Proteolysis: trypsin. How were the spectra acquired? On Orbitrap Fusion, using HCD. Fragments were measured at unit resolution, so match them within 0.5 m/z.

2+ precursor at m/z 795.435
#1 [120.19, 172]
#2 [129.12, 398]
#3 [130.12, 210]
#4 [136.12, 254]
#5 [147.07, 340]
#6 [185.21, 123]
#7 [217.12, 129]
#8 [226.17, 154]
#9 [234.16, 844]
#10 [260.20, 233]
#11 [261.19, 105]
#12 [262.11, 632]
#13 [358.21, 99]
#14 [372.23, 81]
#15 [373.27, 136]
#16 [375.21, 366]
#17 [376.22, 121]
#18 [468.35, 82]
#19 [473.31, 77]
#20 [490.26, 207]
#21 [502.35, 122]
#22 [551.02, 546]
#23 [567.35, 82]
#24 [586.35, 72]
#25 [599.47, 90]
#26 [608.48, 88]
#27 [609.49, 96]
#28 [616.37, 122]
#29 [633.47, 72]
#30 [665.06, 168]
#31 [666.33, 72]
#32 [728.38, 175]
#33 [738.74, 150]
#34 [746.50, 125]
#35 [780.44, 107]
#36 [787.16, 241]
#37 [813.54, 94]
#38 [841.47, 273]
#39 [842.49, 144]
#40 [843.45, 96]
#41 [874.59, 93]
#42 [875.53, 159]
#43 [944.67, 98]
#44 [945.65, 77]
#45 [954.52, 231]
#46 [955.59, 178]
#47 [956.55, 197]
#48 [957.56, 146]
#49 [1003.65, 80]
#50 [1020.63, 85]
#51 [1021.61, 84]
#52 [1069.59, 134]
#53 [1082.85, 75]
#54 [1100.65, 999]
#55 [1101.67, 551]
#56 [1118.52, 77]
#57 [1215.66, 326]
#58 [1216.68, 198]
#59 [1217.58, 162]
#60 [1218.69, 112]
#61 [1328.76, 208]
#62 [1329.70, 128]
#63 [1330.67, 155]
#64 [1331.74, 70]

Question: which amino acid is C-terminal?
K (lysine).

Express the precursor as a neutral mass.
With 1.00728 as the proton mass, (m/z − 1.00728) × 2 = 1588.855 Da.

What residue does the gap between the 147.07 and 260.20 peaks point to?
The spacing of 113.13 matches leucine or isoleucine (L/I), whose residue mass is 113.08.

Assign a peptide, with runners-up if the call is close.
* NFLDPKELMELLK: 99%

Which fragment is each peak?
y1 147.07 | y2 260.20 | y3 373.27 | y4 502.35 | y5 633.47 | y6 746.50 | y7 875.53 | y8 1003.65 | y9 1100.65 | y9²⁺ 551.02 | y10 1215.66 | y10²⁺ 608.48 | y11 1328.76 | y11²⁺ 665.06 | b2 262.11 | b3 375.21 | b4 490.26 | b10²⁺ 609.49 | b11 1330.67 | b11²⁺ 666.33 | y1-H2O 129.12 | y5-NH3 616.37 | b3-NH3 358.21 | b4-NH3 473.31 | a2 234.16 | F immonium 120.19 | b3+i 376.22 | y9+i 1101.67 | y10+i 1216.68 | y11+i 1329.70 | b11+i 1331.74

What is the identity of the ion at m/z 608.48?
You are looking at y10²⁺ at m/z 608.48, which corresponds to the last 10 residues (DPKELMELLK), charge 2+.

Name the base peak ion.
m/z 1100.65 = y9; the last 9 residues (PKELMELLK), charge 1+.